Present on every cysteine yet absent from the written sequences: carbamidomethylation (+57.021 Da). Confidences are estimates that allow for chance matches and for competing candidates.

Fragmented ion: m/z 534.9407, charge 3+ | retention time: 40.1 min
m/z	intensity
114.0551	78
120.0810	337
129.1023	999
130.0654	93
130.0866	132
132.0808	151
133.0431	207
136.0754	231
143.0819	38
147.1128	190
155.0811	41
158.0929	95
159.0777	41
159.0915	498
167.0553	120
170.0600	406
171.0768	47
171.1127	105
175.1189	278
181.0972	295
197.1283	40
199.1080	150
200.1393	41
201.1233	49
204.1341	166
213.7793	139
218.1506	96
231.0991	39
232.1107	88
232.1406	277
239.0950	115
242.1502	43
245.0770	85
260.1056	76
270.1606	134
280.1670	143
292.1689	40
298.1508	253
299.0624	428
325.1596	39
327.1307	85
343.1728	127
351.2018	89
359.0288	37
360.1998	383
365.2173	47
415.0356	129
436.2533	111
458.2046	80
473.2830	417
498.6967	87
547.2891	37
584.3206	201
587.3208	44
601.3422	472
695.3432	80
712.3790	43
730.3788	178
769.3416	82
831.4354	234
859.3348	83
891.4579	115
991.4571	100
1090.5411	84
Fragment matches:
m/z 175.1189: y1
m/z 232.1406: y2
m/z 360.1998: y3
m/z 473.2830: y4
m/z 587.3208: y5
m/z 730.3788: y6
m/z 831.4354: y7
m/z 991.4571: y8
m/z 1090.5411: y9
m/z 158.0929: b2²⁺
m/z 343.1728: y3-NH3
m/z 712.3790: y6-H2O
m/z 298.1508: b2-NH3
m/z 458.2046: internal-PTVC
m/z 133.0431: imm C(cam)
m/z 159.0915: imm W
Sequence: WKPTVCTE(+14.02)NIQGR
How sure: 0.55
Precursor neutral mass: 1601.800 Da

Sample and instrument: Derived from Dreissena polymorpha. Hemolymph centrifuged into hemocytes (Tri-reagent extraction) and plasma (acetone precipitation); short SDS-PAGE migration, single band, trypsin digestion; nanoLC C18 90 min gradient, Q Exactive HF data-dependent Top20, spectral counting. The proteins had been digested by trypsin. The experiment used Q Exactive HF as its mass spectrometer.